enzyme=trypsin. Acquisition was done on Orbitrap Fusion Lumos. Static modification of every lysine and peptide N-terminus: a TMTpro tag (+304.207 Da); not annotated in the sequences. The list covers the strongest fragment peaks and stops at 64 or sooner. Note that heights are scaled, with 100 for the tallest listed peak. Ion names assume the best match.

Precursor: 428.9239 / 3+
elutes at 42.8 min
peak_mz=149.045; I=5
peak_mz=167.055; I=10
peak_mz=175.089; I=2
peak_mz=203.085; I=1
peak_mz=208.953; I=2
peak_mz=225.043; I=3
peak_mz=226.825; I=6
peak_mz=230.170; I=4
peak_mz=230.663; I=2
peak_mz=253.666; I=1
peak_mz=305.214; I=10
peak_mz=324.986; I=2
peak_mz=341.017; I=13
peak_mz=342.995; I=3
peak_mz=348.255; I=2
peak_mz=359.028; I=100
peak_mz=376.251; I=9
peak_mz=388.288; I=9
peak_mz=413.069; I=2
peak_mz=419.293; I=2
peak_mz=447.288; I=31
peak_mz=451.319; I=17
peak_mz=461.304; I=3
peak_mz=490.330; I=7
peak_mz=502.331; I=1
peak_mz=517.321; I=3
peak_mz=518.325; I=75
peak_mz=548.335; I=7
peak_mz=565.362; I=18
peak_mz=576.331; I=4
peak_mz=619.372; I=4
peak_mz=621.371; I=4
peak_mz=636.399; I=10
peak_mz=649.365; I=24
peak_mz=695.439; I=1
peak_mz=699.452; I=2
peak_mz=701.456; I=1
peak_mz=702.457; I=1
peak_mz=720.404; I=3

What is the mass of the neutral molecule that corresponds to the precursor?
Evaluating 3 × (m/z − 1.00728) gives 1283.750 Da.

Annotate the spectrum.
451.319	y1 +K
565.362	y2 +N
636.399	y3 +A
376.251	b1 +A
447.288	b2 +A
518.325	b3 +A
649.365	b4 +M
720.404	b5 +A
548.335	y2-NH3
619.372	y3-NH3
348.255	a1
419.293	a2
490.330	a3
621.371	a4
175.089	int(AM-CO)
203.085	int(AM)
305.214	intact tag

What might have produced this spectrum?
#1 AAAMANK - confident, 99%

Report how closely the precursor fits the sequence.
-1.4 ppm, based on a calculated m/z of 428.9245.